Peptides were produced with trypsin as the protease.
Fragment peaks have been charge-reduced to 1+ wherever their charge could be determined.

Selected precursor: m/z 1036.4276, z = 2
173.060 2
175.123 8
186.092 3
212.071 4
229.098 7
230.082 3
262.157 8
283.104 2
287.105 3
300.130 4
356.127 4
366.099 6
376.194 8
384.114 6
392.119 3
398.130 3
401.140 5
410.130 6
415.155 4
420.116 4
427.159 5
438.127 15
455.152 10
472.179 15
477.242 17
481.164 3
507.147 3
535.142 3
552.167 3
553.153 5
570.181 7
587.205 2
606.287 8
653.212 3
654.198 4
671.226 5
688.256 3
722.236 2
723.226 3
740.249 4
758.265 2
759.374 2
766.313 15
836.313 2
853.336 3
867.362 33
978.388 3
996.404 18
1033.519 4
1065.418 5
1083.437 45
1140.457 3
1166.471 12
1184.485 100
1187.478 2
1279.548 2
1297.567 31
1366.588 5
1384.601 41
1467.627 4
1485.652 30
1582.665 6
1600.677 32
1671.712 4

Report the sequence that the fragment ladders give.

Precursor (2+) at m/z 1036.4276: neutral mass 2070.841 Da.

y ladder, read from the C-terminal end, beginning with water plus a proton (19.018):
y? 376.194: +357.176 = an unassigned stretch
y? 477.242: +101.048 = T
y? 606.287: +129.045 = E
y? 766.313: +160.026 = C(+57.02)
y? 867.362: +101.049 = T
y? 996.404: +129.042 = E
y? 1083.437: +87.033 = S
y? 1184.485: +101.048 = T
y? 1297.567: +113.082 = L/I
y? 1384.601: +87.034 = S
y? 1485.652: +101.051 = T
y? 1600.677: +115.025 = D
y? 1671.712: +71.035 = A
Step from the final y ion to the whole peptide (MH+): 400.14 = an unassigned stretch

For the b series, read from the N-terminus and start from a proton (1.007):
b? 401.140: +400.133 = an unassigned stretch
b? 472.179: +71.039 = A
b? 587.205: +115.026 = D
b? 688.256: +101.051 = T

These singly charged ions give only part of the sequence: <gap 400.133>ADTSLTSETC[+57.0215]ET<gap 357.176>. Leu and Ile weigh the same, so both are written L.

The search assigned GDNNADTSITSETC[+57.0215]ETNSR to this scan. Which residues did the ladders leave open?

400.133 = GDNN (calculated 400.134)
357.176 = NSR (calculated 357.176)
Peptide mass: 2070.840 Da (calculated).

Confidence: firm
Peaks accounted for:
mz,ion
1184.485,y10
1083.437,y9
1384.601,y12
867.362,y7
1600.677,y14
1297.567,y11
1485.652,y13
996.404,y8
477.242,y4
766.313,y6
472.179,b5
1166.471,y10-H2O
455.152,b5-NH3
606.287,y5
376.194,y3
570.181,b6-NH3
384.114,b4-NH3
1582.665,y14-H2O
1366.588,y12-H2O
1065.418,y9-H2O
671.226,b7-NH3
401.140,b4
1467.627,y13-H2O
1671.712,y15
300.130,int. NNA
415.155,int. DNNA
978.388,y8-H2O
688.256,b7
1187.478,b12-H2O
758.265,b8-NH3
1279.548,y11-H2O
587.205,b6